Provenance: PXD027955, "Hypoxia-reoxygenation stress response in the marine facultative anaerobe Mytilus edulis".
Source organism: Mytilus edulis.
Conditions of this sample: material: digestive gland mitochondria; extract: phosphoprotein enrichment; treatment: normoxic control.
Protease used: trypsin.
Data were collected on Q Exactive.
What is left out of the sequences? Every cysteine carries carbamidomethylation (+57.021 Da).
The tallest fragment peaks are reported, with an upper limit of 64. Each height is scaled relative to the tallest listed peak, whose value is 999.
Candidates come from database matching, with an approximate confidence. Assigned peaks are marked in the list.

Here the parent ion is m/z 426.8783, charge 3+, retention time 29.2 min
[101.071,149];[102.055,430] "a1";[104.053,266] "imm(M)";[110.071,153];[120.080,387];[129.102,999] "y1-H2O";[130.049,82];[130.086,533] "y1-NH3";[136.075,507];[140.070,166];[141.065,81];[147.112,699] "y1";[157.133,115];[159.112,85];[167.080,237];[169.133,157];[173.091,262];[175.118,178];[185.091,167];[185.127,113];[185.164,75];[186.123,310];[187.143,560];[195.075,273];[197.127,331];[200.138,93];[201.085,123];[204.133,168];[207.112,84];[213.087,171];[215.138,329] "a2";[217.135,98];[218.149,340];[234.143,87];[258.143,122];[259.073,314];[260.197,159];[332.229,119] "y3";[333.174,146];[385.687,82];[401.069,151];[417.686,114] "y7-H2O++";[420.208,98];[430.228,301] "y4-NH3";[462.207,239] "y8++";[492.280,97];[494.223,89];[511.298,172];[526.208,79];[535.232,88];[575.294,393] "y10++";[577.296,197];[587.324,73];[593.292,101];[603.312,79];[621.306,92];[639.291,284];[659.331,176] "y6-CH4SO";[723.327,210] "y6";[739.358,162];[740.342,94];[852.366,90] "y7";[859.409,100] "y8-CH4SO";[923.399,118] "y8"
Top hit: ELIAEM[+15.9949]EDGKK (prob. 98%)
Modifications: oxidation on M6
Calculated monoisotopic mass: 1277.6173 Da
Matched intensity: 38%
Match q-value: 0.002
Observed mass: 1277.613 Da